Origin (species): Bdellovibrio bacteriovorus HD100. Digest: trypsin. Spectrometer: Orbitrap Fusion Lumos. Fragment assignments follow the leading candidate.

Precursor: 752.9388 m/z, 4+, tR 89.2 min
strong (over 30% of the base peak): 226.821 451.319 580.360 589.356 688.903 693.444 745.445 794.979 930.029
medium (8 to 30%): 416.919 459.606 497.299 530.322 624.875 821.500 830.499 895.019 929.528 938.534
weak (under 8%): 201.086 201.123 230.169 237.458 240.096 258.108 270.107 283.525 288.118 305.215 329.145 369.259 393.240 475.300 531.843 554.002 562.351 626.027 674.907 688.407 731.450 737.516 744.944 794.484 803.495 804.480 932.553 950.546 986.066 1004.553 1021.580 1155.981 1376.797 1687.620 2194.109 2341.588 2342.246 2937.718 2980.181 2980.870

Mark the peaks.
451.319  y_1 +K(+304.21)
580.360  y_2 +E
693.444  y_3 +L
821.500  y_4 +Q
737.516  b_1 +(+304.21)-K(+304.21)
369.259  b_1(2+)
475.300  b_3(2+) +PD
531.843  b_4(2+) +L
589.356  b_5(2+) +D
624.875  b_6(2+) +A
1376.797  b_7 +Q
688.903  b_7(2+)
745.445  b_8(2+) +L
794.979  b_9(2+) +V
830.499  b_10(2+) +A
895.019  b_11(2+) +E
938.534  b_12(2+) +S
562.351  y_2-H2O
803.495  y_4-H2O
804.480  y_4-NH3
929.528  b_12-H2O(2+)
930.029  b_12-NH3(2+)
986.066  b_13-H2O(2+)
1021.580  b_14-H2O(2+)
201.086  int AE
201.123  int SI
270.107  int AES-H2O
288.118  int AES
305.215  cleaved tag

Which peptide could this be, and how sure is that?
{"(+304.21)-K(+304.21)PDLDAQLVAESIAQQLEK(+304.21)": "99%"}